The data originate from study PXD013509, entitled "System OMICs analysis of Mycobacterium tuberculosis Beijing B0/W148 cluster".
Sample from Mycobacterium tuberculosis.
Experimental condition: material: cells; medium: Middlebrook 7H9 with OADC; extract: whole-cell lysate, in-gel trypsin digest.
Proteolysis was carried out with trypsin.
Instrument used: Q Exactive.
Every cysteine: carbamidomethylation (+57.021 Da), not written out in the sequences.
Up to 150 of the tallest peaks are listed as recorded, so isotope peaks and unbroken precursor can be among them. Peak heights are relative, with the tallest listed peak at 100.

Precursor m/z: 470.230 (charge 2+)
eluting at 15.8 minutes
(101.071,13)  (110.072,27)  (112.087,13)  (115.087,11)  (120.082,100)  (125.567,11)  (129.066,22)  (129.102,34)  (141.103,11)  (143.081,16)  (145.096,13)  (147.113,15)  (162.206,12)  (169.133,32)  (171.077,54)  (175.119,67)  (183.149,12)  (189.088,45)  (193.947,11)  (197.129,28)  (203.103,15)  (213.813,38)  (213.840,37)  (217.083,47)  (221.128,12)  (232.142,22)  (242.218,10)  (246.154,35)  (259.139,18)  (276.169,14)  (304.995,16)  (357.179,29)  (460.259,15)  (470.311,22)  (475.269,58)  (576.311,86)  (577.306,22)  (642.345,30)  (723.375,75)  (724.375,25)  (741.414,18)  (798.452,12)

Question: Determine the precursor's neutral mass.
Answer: The value is 938.445 Da, the product of (m/z − 1.00728) and 2.

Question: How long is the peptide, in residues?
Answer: 8 amino acid residues.

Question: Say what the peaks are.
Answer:
ion	m/z
immonium Q	101.07
immonium R-NH3	112.09
immonium F	120.08
y1	175.12
a2	189.09
b2	217.08
y2-NH3	259.14
y2	276.17
y4	475.27
y5	576.31
y6	723.38
y6 iso1	724.38

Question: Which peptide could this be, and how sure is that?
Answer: TDFTAQTR - near certain

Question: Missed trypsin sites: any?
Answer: Zero.

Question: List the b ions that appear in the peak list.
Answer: b2.

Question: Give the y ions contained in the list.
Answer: y1, y2, y4, y5 and y6.